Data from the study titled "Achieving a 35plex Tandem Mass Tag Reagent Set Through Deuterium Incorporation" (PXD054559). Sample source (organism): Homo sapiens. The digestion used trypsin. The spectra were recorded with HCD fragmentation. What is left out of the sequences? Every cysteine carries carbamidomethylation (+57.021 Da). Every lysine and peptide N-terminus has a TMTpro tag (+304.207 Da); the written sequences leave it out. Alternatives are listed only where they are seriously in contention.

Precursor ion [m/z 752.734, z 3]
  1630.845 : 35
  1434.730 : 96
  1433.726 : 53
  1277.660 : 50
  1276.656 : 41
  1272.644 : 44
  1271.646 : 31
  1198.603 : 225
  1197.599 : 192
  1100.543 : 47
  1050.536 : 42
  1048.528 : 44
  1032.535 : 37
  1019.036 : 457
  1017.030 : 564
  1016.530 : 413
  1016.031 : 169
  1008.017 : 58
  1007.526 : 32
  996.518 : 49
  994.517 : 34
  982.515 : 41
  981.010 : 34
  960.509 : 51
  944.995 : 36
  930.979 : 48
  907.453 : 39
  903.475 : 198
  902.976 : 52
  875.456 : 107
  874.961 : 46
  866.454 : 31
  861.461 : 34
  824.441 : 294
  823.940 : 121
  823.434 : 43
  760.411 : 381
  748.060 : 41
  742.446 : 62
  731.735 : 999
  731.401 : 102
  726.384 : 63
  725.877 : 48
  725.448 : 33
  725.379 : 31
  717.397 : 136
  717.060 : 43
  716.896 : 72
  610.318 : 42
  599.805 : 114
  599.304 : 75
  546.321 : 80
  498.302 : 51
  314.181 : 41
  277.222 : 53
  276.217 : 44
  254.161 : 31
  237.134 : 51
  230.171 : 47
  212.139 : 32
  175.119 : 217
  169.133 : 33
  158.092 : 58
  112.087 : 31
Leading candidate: M[Oxidation]GTPVPRPPQDMGQIGVR
Confidence in the match: 0.99
Modified residues: oxidation on M1; Calculated monoisotopic mass: 2255.1839 Da; Cleavages seen: 7 of 17; From protein: Splicing factor 3B subunit 2 (SF3B2, Q13435); Location: 199-216; Taxon: Homo sapiens
Identified fragments: 112.087 is immonium R-NH3, 158.092 is y1-NH3, 175.119 is y1, 314.181 is y3-NH3, 546.321 is b3-CH4SO, 599.304 is y11^2+, 610.318 is b3, 725.877 is y13^2+, 726.384 is y13^2+ 13C, 731.401 is precursor-CH4SO^3+, 760.411 is y7, 823.940 is y15^2+, 902.976 is y17^2+, 1032.535 is b17-H2O^2+, 1100.543 is y10, 1197.599 is y11, 1198.603 is y11 13C, 1433.726 is y13-NH3